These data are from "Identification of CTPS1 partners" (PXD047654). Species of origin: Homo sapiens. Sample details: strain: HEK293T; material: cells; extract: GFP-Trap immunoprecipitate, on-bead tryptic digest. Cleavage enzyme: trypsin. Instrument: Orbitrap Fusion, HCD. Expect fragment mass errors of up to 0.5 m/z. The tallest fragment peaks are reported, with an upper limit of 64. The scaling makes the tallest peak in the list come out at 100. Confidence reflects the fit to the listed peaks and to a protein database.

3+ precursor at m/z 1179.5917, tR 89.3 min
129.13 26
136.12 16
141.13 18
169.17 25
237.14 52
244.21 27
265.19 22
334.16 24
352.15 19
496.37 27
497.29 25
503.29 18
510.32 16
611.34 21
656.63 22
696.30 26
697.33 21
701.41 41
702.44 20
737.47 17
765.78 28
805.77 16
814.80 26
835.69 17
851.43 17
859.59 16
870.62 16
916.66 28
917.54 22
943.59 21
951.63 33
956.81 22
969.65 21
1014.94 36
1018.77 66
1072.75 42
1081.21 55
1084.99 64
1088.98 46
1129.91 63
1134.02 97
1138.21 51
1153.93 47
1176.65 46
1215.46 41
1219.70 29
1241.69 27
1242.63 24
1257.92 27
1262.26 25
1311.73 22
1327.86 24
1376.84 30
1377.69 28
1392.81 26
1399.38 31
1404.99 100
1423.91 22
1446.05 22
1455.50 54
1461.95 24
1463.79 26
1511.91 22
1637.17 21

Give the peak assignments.
1404.99 -> y23++, 1084.99 -> y18++, 1129.91 -> b19++, 1081.21 -> b18++, 1455.50 -> y24++, 237.14 -> a2+, 1014.94 -> b25+++, 1376.84 -> y11+, 1377.69 -> y11+ M+1, 496.37 -> y4+, 1463.79 -> y12+ or b24++, 129.13 -> y1-H2O+, 334.16 -> b3-H2O+, 1511.91 -> y25++, 265.19 -> b2+, 1637.17 -> y27++ or b27-H2O++, 611.34 -> y5+, 352.15 -> b3+, 859.59 -> y7+, 136.12 -> imm. Y

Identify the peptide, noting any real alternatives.
TYSYLTPDLWKETVFTKSPYQEFTDHLVK
Chance of being right: 0.99

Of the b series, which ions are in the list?
b2, b3, b18, b19 and b25.

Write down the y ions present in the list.
y4, y5, y7, y11, y18, y23, y24 and y25.